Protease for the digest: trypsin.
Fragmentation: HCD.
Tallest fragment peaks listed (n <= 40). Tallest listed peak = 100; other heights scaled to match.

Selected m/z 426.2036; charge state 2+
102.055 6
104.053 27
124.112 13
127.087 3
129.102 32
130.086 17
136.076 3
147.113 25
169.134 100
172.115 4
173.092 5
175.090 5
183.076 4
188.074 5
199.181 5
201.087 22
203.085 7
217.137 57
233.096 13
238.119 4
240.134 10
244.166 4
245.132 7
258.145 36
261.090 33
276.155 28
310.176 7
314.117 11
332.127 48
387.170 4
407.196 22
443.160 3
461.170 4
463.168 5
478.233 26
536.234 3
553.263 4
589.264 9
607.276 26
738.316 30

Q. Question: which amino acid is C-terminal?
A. The residue is lysine (K).

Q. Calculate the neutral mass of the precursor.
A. Applying (m/z − 1.00728) × 2 yields 850.393 Da.

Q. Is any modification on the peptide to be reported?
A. No reportable modification.

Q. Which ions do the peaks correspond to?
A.
ion	m/z
immonium E	102.06
immonium M	104.05
y1-H2O	129.10
y1-NH3	130.09
y1	147.11
internal EA-CO	173.09
internal AM-CO	175.09
internal EA-H2O	183.08
internal EA	201.09
internal AM	203.09
a2	217.14
internal ME-CO	233.10
b2	245.13
y2-H2O	258.15
internal ME	261.09
y2	276.16
internal MEA-H2O	314.12
internal MEA	332.13
y3	407.20
internal EAME	461.17
internal MEAM	463.17
y4	478.23
y5-H2O	589.26
y5	607.28
y6	738.32

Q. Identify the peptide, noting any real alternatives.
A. IMEAMEK
ID confidence: near certain, 99%

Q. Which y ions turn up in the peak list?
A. y1, y2, y3, y4, y5 and y6.

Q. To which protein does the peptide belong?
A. Peptidyl-prolyl cis-trans isomerase NIMA-interacting 4 (Pin4, Q9CWW6), residues 51 to 57.